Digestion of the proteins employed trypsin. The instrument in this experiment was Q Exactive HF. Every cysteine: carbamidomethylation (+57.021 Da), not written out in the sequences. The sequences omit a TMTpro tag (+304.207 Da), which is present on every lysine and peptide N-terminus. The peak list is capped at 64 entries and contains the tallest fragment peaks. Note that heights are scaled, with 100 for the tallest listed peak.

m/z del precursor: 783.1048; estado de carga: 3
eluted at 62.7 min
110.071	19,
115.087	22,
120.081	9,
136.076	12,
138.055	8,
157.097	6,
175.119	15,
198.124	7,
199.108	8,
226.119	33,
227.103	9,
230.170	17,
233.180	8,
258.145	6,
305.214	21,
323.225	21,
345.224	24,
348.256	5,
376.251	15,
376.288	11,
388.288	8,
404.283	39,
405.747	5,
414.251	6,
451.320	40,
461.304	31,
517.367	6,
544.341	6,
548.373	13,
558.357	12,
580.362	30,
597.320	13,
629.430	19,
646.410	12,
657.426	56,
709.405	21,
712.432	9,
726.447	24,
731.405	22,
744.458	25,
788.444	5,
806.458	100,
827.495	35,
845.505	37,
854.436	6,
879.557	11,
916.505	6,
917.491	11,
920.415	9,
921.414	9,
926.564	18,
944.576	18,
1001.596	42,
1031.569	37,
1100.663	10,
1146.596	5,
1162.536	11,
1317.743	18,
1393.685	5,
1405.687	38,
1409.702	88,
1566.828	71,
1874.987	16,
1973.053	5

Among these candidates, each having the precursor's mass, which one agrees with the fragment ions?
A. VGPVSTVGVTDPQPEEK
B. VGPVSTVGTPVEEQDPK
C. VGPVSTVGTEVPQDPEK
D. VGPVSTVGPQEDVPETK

Answer: A

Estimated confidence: confident, 99%
Ions assigned: 157.097: int. VG; 198.124: int. PQ-CO; 199.108: int. PE-CO; 226.119: int. PQ; 227.103: int. PE; 258.145: int. TVG; 305.214: cleaved tag; 376.288: a1; 404.283: b1; 451.320: y1; 461.304: b2; 558.357: b3; 580.362: y2; 597.320: y14+++; 629.430: a4; 657.426: b4; 709.405: y3; 726.447: b5-H2O; 744.458: b5; 788.444: y4-H2O; 806.458: y4; 827.495: b6-H2O; 845.505: b6; 916.505: y5-H2O; 917.491: y5-NH3; 926.564: b7-H2O; 944.576: b7; 1001.596: b8; 1031.569: y6; 1100.663: b9; 1146.596: y7